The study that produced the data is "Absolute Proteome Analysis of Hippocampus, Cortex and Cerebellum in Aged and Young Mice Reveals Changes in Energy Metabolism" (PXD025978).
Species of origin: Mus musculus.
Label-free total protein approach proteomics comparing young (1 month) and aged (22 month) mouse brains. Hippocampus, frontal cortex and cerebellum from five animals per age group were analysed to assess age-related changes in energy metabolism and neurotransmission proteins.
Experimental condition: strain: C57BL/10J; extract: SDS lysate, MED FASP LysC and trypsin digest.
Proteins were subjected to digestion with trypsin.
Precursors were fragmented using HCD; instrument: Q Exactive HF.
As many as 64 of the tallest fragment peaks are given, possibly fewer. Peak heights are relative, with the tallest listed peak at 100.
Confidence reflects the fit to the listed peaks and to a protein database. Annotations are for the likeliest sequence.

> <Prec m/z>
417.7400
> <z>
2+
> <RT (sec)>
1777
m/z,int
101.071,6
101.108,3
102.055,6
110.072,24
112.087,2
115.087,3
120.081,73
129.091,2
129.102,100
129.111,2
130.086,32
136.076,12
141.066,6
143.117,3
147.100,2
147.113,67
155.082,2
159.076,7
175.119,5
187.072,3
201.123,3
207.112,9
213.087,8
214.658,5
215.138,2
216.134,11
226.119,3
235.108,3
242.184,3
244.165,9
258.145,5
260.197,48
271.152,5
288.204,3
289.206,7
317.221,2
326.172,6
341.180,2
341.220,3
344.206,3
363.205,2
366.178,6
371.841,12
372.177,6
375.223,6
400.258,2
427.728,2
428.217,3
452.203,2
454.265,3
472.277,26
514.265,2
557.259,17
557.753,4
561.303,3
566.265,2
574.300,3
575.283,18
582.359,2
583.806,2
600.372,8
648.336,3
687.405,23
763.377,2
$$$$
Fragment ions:
ion	m/z
y1 +K	147.113
y2 +L	260.197
y3 +D	375.223
y4 +P	472.277
y5 +K	600.372
y6 +S	687.405
y6++	344.206
b2 +FS	235.108
b3 +K	363.205
b5 +PD	575.283
y1-H2O	129.102
y1-NH3	130.086
y2-H2O	242.184
y4-H2O	454.265
y5-H2O	582.359
a2	207.112
internal-PD	213.087
internal-SK	216.134
internal-PDL	326.172
internal-KPD	341.180
internal-SKPD	428.217
K immonium	101.108
F immonium	120.081
ID: FSKPDLK [near certain, 99%]
Mods: none
Chemical formula: C39H63N9O11
Precursor error: +0.9 ppm
Bond coverage: 6 of 6
Protein: Microtubule-associated protein 1A (Map1a, Q9QYR6)
Organism: Mus musculus
Neutral mass: 833.465 Da
Order taken from the database: none